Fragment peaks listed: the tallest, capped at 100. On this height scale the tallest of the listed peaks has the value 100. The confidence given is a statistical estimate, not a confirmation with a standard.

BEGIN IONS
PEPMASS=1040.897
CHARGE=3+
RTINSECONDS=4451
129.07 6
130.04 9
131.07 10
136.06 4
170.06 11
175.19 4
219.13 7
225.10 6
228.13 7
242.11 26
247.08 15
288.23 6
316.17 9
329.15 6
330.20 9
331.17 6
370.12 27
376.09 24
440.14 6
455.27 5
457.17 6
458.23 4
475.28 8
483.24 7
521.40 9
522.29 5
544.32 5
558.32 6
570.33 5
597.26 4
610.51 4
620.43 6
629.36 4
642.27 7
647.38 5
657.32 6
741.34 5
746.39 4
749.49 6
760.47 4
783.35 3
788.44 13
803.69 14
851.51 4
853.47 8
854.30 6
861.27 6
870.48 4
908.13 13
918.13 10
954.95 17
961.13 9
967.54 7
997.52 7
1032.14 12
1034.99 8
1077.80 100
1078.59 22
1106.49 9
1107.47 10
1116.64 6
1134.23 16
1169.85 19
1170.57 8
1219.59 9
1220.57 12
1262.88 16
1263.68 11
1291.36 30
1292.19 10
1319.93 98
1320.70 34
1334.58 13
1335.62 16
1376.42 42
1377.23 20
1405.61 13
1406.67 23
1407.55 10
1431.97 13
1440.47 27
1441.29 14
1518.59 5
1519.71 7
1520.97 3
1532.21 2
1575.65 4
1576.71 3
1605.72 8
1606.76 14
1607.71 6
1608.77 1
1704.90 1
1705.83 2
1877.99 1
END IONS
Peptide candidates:
1. LQQLGGGEAIPLEGREENIVFEVPKELR: 0.99
Monoisotopic mass: 3119.6615 Da
Cleavages seen: 16 of 27
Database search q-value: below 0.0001
Order taken from the database: L1-Q2, G7-E8, P11-E13, G14-R15, E16-I19, V20-F21, P24-E26
Labelled peaks: 175.19 (y1), 288.23 (y2), 642.27 (y5), 741.34 (y6), 870.48 (y7), 1116.64 (y9), 908.13 (y15(2+)), 1077.80 (y18(2+)), 1134.23 (y19(2+)), 1169.85 (y20(2+)), 1262.88 (y22(2+)), 1291.36 (y23(2+)), 861.27 (y23(3+)), 1319.93 (y24(2+)), 1376.42 (y25(2+)), 918.13 (y25(3+)), 1440.47 (y26(2+)), 242.11 (b2), 370.12 (b3), 483.24 (b4), 597.26 (b6), 783.35 (b8), 967.54 (b10), 1519.71 (b15), 760.47 (b15(2+)), 853.47 (y7-17), 225.10 (b2-17), 455.27 (a4), 1034.99 (prec-18(3+))

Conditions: Enzymatic digestion was performed using trypsin. Spectra were recorded on Orbitrap Fusion using HCD fragmentation. MS2 resolution: low (0.5 m/z tolerance).